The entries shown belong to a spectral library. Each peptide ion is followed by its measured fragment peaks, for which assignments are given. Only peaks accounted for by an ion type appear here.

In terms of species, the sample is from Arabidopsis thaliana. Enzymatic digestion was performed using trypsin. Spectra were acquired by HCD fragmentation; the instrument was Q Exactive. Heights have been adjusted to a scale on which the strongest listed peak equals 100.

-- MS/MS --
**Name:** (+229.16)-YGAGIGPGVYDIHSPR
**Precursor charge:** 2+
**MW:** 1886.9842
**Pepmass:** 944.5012
 Product m/z            I          Ion
======================================
     110.071           14        imm H
     175.119           10           y1
     225.098            7      int(HS)
     230.170           74  cleaved tag
     251.150            5      int(IH)
     255.145            8       y2-NH3
     272.171           20           y2
     338.180            5     int(IHS)
     342.177            6       y3-NH3
     359.203           11           y3
     365.239           18           a1
     393.233           28           b1
     450.255           21           b2
     493.296           15           a3
     496.260           12           y4
     521.291           28           b3
     532.239            5   int(PGVYD)
     578.313           55           b4
     609.346          100           y5
     663.402           30           a5
     691.398           44           b5
     724.375            6           y6
     748.419           33           b6
     765.401            7        b13²⁺
     808.921            9        b14²⁺
     887.432            9           y7
     902.493           13           b8
     935.496           19      p-H2O²⁺
     973.566            7           a9
    1001.561           14           b9
    1043.523            5           y9
    1140.579           23          y10
    1164.624            5          b10
    1180.572            5      y11-NH3
    1197.600           42          y11
    1279.651           49          b11
    1310.676            7          y12
    1367.702           14          y13
    1392.740           12          b12
    1438.742            5          y14
    1495.769           12          y15
Reliability: 99%

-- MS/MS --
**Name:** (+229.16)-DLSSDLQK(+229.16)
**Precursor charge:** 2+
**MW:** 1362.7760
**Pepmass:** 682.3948
 Product m/z            I          Ion
======================================
     230.170           73  cleaved tag
     345.197           56           b1
     376.275           40           y1
     430.287           14           a2
     458.281           24           b2
     487.307            4       y2-NH3
     504.333           20           y2
     517.315            4           a3
     545.312           19           b3
     614.335            4       b4-H2O
     617.417           59           y3
     632.346            9           b4
     673.388           21      p-H2O²⁺
     673.889           26  p-H2O²⁺ 13C
     729.364            4       b5-H2O
     732.449           12           y4
     747.372          100           b5
     819.476           20           y5
     860.455           25           b6
     906.508           35           y6
     960.513            7           a7
     988.515           24           b7
    1019.593           31           y7
Reliability: 99%

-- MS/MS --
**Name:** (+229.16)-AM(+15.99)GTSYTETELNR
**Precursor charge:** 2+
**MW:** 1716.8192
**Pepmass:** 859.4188
 Product m/z            I          Ion
======================================
     175.119            5           y1
     230.170            8  cleaved tag
     272.135            2       y2-NH3
     273.212            5           a1
     301.207            6           b1
     384.244            2     b2-CH4SO
     402.246            3           y3
     441.266            1     b3-CH4SO
     448.244            1           b2
     531.289            1           y4
     542.311            1     b4-CH4SO
     629.346            2     b5-CH4SO
     632.337            4           y5
     693.347            1           b5
     761.380            2           y6
     792.408            3     b6-CH4SO
     827.418          100    p-CH4SO²⁺
     845.401            1       y7-NH3
     850.420            2      p-H2O²⁺
     850.912            2      p-NH3²⁺
     856.407            2           b6
     862.426            2           y7
     893.454            2     b7-CH4SO
    1022.500            3     b8-CH4SO
    1025.490            2           y8
    1086.499            1           b8
    1112.519            5           y9
    1123.546            1     b9-CH4SO
    1213.554            1          y10
    1252.586            3      y11-H2O
    1270.588            5          y11
    1353.628            5    y12-CH4SO
    1479.706            2    b12-CH4SO
Reliability: 99%

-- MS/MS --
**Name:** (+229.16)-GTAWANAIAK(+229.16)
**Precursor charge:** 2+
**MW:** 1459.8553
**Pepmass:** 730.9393
 Product m/z            I          Ion
======================================
     230.170          100  cleaved tag
     287.192           13           b1
     360.243            8           a2
     376.275           58           y1
     388.239           21           b2
     431.280           13           a3
     441.264            8       b3-H2O
     447.313           45           y2
     459.277           40           b3
     560.395           23           y3
     617.361           18           a4
     631.435           17           y4
     645.356           39           b4
     688.398            5           a5
     716.393           32           b5
     721.936           22      p-H2O²⁺
     745.478           36           y5
     802.439            5           a6
     816.515           37           y6
     830.436           34           b6
     873.472           11           a7
     901.473           50           b7
    1002.589           19           y7
    1014.558           32           b8
    1073.628           13           y8
    1085.597           21           b9
    1174.669            6           y9
Reliability: 90%

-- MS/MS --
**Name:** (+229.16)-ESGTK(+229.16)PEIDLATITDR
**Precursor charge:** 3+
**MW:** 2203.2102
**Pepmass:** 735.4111
 Product m/z            I          Ion
======================================
     158.091            6       y1-NH3
     175.118           74           y1
     230.170           48  cleaved tag
     273.118            6       y2-NH3
     331.218            6           a1
     359.212           18           b1
     374.166            6       y3-NH3
     391.191           12           y3
     446.244            9           b2
     481.289           50         b5²⁺
     504.276            6           y4
     594.338           35         b7²⁺
     650.879            9         b8²⁺
     676.364           12           y6
     708.392          100         b9²⁺
     729.411           23      p-H2O³⁺
     729.742           43  p-H2O³⁺ 13C
     764.936           21        b10²⁺
     765.433           23    b10²⁺ 13C
     789.444           57           y7
     800.453           35        b11²⁺
     841.966           28    b12-H2O²⁺
     850.976           24        b12²⁺
     904.473           19           y8
     961.568            6           b5
    1007.038            6    b15-NH3²⁺
    1015.545           54        b15²⁺
    1146.597            7          y10
    1243.646           45          y11
Reliability: 99%

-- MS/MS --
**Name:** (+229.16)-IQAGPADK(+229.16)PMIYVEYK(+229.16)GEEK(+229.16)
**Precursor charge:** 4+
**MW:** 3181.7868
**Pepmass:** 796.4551
 Product m/z            I          Ion
======================================
     230.170           72  cleaved tag
     315.259           16           a1
     343.254           24           b1
     376.275           13           y1
     471.312           19           b2
     505.321            8           y2
     524.823            7         y5²⁺
     542.351           14           b3
     599.370           12           b4
     606.358           26         y6²⁺
     620.377           39         b8²⁺
     670.878            8         y7²⁺
     691.383           23           y4
     720.416           13         y8²⁺
     734.425           15        b10²⁺
     767.777          100        y13³⁺
     790.968           14        b11²⁺
     791.962           18      p-H2O⁴⁺
     792.205           13      p-NH3⁴⁺
     792.453           17  p-NH3⁴⁺ 13C
     792.942            7     y9-H2O²⁺
     801.941           19         y9²⁺
     806.116            5        y14³⁺
     831.480           10        b16³⁺
     858.488           10        y10²⁺
     862.149            8        y16³⁺
     872.497           12        b12²⁺
     881.162           15        y17³⁺
     882.487           64           b7
     893.503            7        b18³⁺
     904.836           12        y18³⁺
     922.030            6        b13²⁺
     922.534            7    b13²⁺ 13C
     936.522            5        b19³⁺
     947.523           21        y19³⁺
     972.533           41        y12²⁺
    1048.635            4           y5
Reliability: 99%